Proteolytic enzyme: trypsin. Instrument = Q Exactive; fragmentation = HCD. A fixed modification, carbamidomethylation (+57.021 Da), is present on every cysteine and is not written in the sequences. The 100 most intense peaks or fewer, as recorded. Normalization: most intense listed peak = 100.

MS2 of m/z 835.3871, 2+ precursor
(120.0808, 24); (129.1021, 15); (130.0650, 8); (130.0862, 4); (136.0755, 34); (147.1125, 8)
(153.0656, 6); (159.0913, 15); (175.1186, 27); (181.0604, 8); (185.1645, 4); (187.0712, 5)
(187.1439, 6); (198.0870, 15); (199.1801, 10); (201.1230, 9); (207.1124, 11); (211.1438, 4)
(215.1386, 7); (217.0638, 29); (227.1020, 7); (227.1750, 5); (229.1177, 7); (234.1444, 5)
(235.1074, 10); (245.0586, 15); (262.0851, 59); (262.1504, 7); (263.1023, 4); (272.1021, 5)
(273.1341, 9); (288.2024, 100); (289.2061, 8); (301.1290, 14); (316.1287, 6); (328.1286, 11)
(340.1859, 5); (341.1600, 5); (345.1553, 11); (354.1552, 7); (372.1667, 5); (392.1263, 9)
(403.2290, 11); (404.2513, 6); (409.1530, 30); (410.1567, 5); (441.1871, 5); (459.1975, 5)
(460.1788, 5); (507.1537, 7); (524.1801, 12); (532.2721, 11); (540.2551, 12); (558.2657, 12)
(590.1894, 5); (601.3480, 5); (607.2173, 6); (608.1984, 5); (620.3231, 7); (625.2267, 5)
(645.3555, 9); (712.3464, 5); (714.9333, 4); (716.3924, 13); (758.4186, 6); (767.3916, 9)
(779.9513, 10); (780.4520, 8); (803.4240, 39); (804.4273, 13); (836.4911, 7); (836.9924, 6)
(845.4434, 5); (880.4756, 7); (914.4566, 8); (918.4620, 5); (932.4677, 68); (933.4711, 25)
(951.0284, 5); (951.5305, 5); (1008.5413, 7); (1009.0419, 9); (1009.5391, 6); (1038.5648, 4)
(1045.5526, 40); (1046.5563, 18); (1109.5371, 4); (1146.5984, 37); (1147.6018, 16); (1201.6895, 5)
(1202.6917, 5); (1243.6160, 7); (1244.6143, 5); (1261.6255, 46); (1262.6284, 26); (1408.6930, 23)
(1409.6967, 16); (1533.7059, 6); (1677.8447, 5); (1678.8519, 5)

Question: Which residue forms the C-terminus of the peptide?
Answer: Arginine, i.e. R.

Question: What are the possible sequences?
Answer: M(ox)NFDTIESAIEDIR [99%]

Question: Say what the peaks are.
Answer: 120.0808 immonium F, 175.1186 y1+, 187.1439 internal-TI-CO, 198.0870 b2-CH4SO+, 201.1230 internal-DI-CO, 215.1386 internal-TI, 229.1177 internal-DI, 235.1074 internal-FD-CO, 245.0586 b2-NH3+, 262.0851 b2+, 263.1023 internal-FD, 288.2024 y2+, 289.2061 y2+ 13C, 345.1553 b3-CH4SO+, 392.1263 b3-NH3+, 403.2290 y3+, 409.1530 b3+, 410.1567 b3+ 13C, 460.1788 b4-CH4SO+, 507.1537 b4-NH3+, 524.1801 b4+, 532.2721 y4+, 607.2173 b5-H2O+, 608.1984 b5-NH3+, 625.2267 b5+, 645.3555 y5+, 716.3924 y6+, 803.4240 y7+, 804.4273 y7+ 13C, 914.4566 y8-H2O+, 932.4677 y8+, 933.4711 y8+ 13C, 1045.5526 y9+, 1046.5563 y9+ 13C, 1146.5984 y10+, 1147.6018 y10+ 13C, 1243.6160 y11-H2O+, 1244.6143 y11-H2O+ 13C, 1261.6255 y11+, 1262.6284 y11+ 13C, 1408.6930 y12+, 1409.6967 y12+ 13C

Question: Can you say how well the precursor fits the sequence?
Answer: A theoretical m/z of 835.3905 puts the error at -4.1 ppm.

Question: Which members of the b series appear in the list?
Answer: b2, b3, b4 and b5.

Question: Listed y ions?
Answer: y1, y2, y3, y4, y5, y6, y7, y8, y9, y10, y11 and y12.